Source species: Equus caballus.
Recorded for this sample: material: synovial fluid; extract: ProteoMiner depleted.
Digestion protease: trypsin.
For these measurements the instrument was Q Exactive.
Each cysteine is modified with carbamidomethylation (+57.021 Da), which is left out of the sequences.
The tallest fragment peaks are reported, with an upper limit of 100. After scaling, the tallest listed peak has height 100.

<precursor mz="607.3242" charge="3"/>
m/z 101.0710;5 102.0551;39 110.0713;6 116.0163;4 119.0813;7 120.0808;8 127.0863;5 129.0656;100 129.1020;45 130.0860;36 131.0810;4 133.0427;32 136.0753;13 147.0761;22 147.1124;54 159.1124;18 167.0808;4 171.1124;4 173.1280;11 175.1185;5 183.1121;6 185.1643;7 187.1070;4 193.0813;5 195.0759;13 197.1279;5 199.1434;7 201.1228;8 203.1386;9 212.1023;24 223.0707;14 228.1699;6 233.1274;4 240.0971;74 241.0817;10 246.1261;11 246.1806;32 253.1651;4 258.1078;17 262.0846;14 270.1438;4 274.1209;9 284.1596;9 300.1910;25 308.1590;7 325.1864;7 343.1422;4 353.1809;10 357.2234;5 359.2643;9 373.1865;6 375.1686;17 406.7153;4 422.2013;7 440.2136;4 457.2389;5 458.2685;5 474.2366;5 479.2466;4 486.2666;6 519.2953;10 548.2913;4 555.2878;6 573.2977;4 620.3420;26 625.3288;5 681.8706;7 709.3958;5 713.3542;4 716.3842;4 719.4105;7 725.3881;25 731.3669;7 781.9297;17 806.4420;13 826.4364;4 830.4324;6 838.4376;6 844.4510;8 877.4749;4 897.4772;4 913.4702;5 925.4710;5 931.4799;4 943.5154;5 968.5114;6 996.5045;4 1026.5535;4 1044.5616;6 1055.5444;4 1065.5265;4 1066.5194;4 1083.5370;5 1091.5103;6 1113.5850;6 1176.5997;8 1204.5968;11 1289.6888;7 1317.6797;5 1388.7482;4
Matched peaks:
ion	m/z
immonium Q	101.0710
a(1)	102.0551
y(1)-H2O	129.1020
y(1)-NH3	130.0860
immonium C(cam)	133.0427
y(1)	147.1124
y(2)-H2O	228.1699
b(2)-H2O	240.0971
b(2)-NH3	241.0817
y(2)	246.1806
b(2)	258.1078
b(3)-H2O	353.1809
internal-SLR	357.2234
y(3)	359.2643
internal-CLV	373.1865
internal-TCL	375.1686
b(4)-H2O	440.2136
internal-VTCL	474.2366
internal-SLRE	486.2666
y(4)	519.2953
y(5)	620.3420
y(11)++	625.3288
y(12)++	681.8706
b(6)-H2O	709.3958
y(13)-H2O++	716.3842
y(6)	719.4105
y(13)++	725.3881
y(14)++	781.9297
y(7)	806.4420
b(7)-H2O	838.4376
y(8)	877.4749
b(8)-H2O	925.4710
b(9)-H2O	996.5045
b(10)-H2O	1083.5370
Potential peptides:
1. EQLSLRESASVTCLVK: secure, 99%
Calculated monoisotopic mass: 1818.9509 Da
Explained intensity: 49%
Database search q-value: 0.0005
From protein: Ig mu chain C region (IGHM, A0A3Q2H908)
Residues: 466-481
Protein's organism: Equus caballus
Observed mass: 1818.951 Da